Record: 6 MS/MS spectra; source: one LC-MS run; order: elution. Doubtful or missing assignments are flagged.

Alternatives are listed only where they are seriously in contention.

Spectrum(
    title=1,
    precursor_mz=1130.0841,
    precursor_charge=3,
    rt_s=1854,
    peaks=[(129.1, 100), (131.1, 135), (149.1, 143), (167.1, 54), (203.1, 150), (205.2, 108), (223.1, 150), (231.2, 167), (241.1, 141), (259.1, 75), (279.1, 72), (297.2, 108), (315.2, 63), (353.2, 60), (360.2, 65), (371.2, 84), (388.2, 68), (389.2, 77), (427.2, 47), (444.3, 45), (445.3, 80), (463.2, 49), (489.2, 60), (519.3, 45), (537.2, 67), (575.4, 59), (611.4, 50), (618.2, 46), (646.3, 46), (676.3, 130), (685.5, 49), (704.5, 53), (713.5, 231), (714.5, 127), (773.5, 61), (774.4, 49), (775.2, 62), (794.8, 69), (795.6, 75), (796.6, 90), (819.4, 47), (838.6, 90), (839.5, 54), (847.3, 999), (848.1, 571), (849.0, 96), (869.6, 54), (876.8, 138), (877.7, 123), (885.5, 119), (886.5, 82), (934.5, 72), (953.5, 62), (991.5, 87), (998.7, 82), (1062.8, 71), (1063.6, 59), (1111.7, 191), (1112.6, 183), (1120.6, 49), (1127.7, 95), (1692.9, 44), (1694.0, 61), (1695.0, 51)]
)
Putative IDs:
- TEEEEEEEEEEEEDDEEEEGDDEGQKSR as its M+1 isotope (90%)
What each peak is: {"a2": 203.1, "b2": 231.2, "b3": 360.2, "b4": 489.2, "y5": 575.4, "b5": 618.2, "y6": 704.5, "y7": 819.4, "y15^2+": 869.6, "y8": 934.5, "y9": 991.5, "y17^2+": 998.7, "y18^2+": 1062.8, "y10": 1120.6, "y19^2+": 1127.7}

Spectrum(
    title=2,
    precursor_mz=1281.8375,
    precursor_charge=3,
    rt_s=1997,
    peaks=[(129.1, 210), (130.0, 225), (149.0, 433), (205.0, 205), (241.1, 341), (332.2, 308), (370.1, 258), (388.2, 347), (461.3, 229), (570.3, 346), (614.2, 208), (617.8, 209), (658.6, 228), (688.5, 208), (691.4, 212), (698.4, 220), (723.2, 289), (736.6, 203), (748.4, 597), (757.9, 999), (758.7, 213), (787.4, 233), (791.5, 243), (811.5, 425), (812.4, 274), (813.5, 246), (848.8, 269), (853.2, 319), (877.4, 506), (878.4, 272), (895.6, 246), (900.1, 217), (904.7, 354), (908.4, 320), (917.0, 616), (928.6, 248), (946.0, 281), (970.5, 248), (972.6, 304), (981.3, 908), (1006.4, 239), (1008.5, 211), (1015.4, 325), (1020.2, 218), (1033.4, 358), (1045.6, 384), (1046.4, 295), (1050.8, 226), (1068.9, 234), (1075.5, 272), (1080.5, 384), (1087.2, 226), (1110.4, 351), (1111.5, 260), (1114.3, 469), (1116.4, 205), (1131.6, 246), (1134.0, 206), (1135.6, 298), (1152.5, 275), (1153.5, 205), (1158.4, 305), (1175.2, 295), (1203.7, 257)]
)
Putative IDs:
- ADRNLKTEEEEEEEEEEEEDDEEEEGDDEGQK as its M+2 isotope (99%)
What each peak is: {"y3": 332.2, "y4": 461.3, "b5": 570.3, "b11^2+": 658.6, "y6": 691.4, "b6": 698.4, "y7": 748.4, "b13^2+": 787.4, "y8": 877.4, "y8 iso1": 878.4, "b8": 928.6, "b16^2+": 981.3, "y9": 1006.4, "b17^2+": 1045.6, "b18^2+": 1110.4}

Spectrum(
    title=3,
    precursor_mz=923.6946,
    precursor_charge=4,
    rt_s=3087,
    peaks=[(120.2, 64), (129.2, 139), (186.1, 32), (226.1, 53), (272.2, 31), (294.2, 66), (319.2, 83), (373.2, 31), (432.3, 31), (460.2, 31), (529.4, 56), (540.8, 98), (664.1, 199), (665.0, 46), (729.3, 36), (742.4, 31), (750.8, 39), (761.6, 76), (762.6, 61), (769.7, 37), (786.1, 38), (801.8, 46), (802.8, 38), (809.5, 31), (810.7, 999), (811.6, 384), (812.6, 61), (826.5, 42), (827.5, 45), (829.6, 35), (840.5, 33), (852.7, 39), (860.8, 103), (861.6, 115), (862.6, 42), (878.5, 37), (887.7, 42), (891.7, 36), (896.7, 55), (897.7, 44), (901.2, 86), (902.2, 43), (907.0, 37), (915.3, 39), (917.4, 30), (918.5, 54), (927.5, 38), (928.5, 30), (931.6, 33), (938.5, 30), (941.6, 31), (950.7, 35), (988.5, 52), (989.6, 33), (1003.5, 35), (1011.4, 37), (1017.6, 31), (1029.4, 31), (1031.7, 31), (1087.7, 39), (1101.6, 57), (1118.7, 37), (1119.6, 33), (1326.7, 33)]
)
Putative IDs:
- DSSTSYTETKDPSSGQEVATPPVPQLQVCEPKER as its M+1 isotope (90%)
What each peak is: {"b3-H2O": 272.2, "b4-H2O": 373.2, "y3": 432.3, "b5-H2O": 460.2, "y4": 529.4, "y11^2+": 664.1, "b7": 742.4, "y6": 761.6, "y14^2+": 810.7, "y7": 860.8, "b17^2+": 901.2, "b18^2+": 950.7, "y8": 988.5, "y8 iso1": 989.6, "y9": 1101.6, "y11": 1326.7}

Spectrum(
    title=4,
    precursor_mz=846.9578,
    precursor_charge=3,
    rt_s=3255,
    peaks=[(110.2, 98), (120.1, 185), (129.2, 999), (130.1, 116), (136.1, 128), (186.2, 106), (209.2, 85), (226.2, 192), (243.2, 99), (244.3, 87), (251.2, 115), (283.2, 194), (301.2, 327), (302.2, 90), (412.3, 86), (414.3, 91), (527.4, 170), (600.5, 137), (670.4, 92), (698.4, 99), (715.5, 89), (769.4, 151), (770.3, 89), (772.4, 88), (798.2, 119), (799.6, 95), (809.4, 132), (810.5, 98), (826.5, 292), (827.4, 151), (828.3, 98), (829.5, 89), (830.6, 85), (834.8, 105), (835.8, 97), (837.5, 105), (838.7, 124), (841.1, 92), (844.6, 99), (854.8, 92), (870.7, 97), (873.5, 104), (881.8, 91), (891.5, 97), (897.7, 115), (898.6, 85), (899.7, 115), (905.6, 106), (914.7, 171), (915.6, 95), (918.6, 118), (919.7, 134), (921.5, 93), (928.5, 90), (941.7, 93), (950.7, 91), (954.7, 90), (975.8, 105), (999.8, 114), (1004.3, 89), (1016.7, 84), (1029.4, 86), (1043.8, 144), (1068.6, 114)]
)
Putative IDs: no peptide assigned

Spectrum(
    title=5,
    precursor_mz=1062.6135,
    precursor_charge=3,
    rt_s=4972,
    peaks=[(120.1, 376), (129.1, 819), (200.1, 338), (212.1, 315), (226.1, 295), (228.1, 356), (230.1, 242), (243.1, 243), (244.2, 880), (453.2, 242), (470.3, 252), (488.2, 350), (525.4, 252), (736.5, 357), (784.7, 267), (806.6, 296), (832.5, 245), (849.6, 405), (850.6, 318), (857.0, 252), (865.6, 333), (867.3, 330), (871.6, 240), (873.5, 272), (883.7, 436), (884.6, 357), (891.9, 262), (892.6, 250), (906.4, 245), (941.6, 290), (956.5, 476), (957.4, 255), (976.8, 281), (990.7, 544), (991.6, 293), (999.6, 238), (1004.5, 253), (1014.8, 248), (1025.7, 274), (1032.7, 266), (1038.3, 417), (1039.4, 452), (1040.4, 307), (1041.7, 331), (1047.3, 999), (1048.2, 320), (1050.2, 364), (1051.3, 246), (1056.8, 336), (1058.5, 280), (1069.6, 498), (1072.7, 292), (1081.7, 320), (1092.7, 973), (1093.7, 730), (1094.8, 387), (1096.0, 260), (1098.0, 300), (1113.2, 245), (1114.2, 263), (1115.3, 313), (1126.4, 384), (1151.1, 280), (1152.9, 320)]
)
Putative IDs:
- NDEELNKLLGKVTIAQGGVLPNIQAVLLPK as its M+1 isotope (45%)
- NDEELNKLLGKVTIAQ[Deamidated]GGVLPNIQAVLLPK (25%)
- NDEELNKLLGKVTIAQGGVLPN[Deamidated]IQAVLLPK (5%)
What each peak is (top candidate): {"y1-H2O": 129.1, "b2-H2O": 212.1, "y2-H2O": 226.1, "b2": 230.1, "y2": 244.2, "y4-NH3": 453.2, "y4": 470.3, "b4": 488.2, "b14^2+": 784.7, "b23^3+": 806.6, "b8": 956.5, "b8 iso1": 957.4, "b19^2+": 990.7, "b20^2+": 1047.3, "y21^2+": 1058.5, "b9": 1069.6, "y10": 1092.7, "y10 iso1": 1093.7, "y22^2+": 1115.3, "b22^2+": 1152.9}

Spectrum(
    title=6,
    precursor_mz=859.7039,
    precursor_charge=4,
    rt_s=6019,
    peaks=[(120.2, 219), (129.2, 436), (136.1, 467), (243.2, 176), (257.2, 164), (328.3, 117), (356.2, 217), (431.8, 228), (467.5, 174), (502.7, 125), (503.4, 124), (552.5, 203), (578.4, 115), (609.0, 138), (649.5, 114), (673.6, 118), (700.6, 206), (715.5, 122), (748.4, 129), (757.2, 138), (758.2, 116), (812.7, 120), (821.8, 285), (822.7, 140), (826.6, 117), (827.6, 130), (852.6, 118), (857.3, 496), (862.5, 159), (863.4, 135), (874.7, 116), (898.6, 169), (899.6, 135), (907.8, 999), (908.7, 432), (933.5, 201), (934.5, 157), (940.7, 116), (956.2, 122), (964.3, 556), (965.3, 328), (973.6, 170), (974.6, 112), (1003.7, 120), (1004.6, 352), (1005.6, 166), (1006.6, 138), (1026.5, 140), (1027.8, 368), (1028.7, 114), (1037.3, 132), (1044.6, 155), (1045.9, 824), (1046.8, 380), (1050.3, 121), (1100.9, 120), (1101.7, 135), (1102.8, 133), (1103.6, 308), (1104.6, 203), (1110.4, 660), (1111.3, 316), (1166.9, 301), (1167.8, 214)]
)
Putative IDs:
- VGAGAPVYM[Oxidation]AAVLEYLTAEILELAGNAARDNKK as its M+1 isotope (15%)
- VGAGAPVYM[Oxidation]AAVLEYLTAEILELAGN[Deamidated]AARDNKK (10%)
- VGAGAPVYM[Oxidation]AAVLEYLTAEILELAGNAARDN[Deamidated]KK (5%)
What each peak is (top candidate): {"a2 or y1-H2O": 129.2, "immonium Y": 136.1, "a4 or y2-H2O": 257.2, "a5": 328.3, "b5": 356.2, "b7": 552.5, "y13^2+": 700.6, "b8": 715.5, "y14^2+": 757.2, "y16^2+": 857.3, "b9": 862.5, "y17-H2O^2+ or y8-H2O": 898.6, "y17^2+": 907.8, "b10": 933.5, "y18^2+": 964.3, "y9": 973.6, "y9 iso1": 974.6, "b11": 1004.6, "b11 iso1": 1005.6, "y10": 1044.6, "y19^2+": 1045.9, "b12": 1103.6, "b12 iso1": 1104.6, "y20^2+": 1110.4, "y21^2+": 1166.9}

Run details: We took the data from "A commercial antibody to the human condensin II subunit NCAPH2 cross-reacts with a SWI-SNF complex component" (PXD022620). The sample originates from Homo sapiens. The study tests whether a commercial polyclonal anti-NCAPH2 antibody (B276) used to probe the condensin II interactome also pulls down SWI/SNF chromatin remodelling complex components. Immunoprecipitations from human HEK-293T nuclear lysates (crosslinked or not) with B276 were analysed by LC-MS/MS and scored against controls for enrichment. Digestion was done with trypsin. Fragmentation method: HCD. MS2 resolution: low (0.5 m/z tolerance).